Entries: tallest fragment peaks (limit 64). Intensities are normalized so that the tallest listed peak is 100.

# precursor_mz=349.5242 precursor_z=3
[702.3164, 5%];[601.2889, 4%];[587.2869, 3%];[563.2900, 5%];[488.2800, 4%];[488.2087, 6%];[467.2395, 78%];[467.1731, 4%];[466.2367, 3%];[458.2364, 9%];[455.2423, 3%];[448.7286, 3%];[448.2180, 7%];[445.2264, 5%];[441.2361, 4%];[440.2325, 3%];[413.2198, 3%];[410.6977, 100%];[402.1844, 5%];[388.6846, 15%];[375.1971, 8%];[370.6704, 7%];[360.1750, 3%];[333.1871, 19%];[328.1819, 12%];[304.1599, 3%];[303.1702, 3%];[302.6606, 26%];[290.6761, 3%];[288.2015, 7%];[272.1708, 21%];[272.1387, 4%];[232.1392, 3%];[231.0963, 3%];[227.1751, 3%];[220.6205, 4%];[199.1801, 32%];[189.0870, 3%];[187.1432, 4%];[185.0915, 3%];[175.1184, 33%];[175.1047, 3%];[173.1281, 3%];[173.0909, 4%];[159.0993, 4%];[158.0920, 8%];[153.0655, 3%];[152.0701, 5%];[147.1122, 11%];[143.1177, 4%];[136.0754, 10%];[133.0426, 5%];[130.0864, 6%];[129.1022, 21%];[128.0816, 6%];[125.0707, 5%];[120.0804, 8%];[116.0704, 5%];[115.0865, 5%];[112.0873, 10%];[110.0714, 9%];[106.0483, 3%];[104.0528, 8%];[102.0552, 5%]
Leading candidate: IITDRDTGR (confident, 99%)
Modified residues: none | Formula: C42H75N15O16 | Mass error: -0.8 ppm | Intensity explained: 56% | Stretches of unproven order: none
Ion assignments: 112.0873 immonium R-NH3 | 158.0920 y1-NH3 | 175.1184 y1 | 199.1801 a2 | 227.1751 b2 | 232.1392 y2 | 302.6606 y5^2 | 333.1871 y3 | 360.1750 y6^2 | 402.1844 y7-NH3^2 | 410.6977 y7^2 | 448.2180 y4 | 458.2364 y8-H2O^2 | 467.2395 y8^2 | 488.2087 int(TDRD) | 587.2869 y5-NH3 | 702.3164 y6-NH3

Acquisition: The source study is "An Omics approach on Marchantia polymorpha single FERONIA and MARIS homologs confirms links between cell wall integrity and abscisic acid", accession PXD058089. Sample source (organism): Marchantia polymorpha. Conditions of this sample: run type: fraction series; material: thallus with rhizoids; pooled conditions: Tak-1, Tak-2, Mpfer-1, Mpmri-1; extract: strong cation exchange fractionation; fraction: SCX fraction 8. Digestion protease: trypsin. Tandem mass spectra were obtained on Q Exactive Plus by means of HCD fragmentation.